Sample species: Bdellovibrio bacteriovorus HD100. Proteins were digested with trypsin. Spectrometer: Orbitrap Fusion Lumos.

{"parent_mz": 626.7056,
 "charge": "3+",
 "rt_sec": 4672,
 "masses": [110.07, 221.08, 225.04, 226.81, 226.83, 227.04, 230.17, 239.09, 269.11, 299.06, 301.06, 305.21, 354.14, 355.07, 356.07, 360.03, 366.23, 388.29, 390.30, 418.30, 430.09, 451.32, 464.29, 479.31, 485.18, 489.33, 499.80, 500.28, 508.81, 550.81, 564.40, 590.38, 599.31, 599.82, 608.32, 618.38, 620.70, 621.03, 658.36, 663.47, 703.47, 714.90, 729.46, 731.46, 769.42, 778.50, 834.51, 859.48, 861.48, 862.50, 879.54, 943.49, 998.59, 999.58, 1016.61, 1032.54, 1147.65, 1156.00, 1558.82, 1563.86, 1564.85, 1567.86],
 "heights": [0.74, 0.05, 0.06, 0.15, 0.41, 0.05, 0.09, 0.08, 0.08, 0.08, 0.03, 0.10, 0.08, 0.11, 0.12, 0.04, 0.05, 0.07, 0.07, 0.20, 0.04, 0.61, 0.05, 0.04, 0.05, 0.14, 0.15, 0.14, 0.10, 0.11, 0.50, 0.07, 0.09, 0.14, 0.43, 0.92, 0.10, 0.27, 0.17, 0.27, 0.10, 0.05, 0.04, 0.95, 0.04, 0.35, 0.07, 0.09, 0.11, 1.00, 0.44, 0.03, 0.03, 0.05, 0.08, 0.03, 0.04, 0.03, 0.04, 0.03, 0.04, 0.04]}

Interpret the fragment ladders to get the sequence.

Taking the precursor at m/z 626.7056 with its charge of 3+, we get a neutral mass of 1877.095 Da.

y ions in order from the C-terminus, measured from water plus a proton (19.018):
y1 451.32: +432.30 = K(+304.21)
y2 564.40: +113.08 = L/I
y3 663.47: +99.07 = V
y4 778.50: +115.03 = D
y5 879.54: +101.04 = T
y6 1016.61: +137.07 = H
y7 1147.65: +131.04 = M
From the last y ion up to MH+: 730.45 = a gap that this step does not resolve

Beginning at a proton (1.007), read the b ions from the N-terminus:
b1 418.30: +417.29 = L/I with the terminal +304.21
b2 489.33: +71.03 = A
b3 618.38: +129.05 = E
b4 731.46: +113.08 = L/I
b5 862.50: +131.04 = M

Match: [TMTpro]-IAEIMHTDVLK[TMTpro], calculated mass 1877.094 Da. Caveat: nothing in these steps tells L from I.

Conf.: firm, 99%
Peak identities: 110.07 = Imm-H | 269.11 = int MH | 305.21 = cleaved tag | 354.14 = int HTD | 390.30 = a1 | 418.30 = b1 | 451.32 = y1 | 485.18 = int MHTD | 489.33 = b2 | 499.80 = y6-H2O++ | 500.28 = b6++ | 508.81 = y6++ | 550.81 = b7++ | 564.40 = y2 | 590.38 = a3 | 599.31 = b8-H2O++ | 608.32 = b8++ | 618.38 = b3 | 620.70 = prec-H2O+++ | 621.03 = prec-NH3+++ | 663.47 = y3 | 703.47 = a4 | 731.46 = b4 | 778.50 = y4 | 834.51 = a5 | 862.50 = b5 | 879.54 = y5 | 998.59 = y6-H2O | 1016.61 = y6 | 1147.65 = y7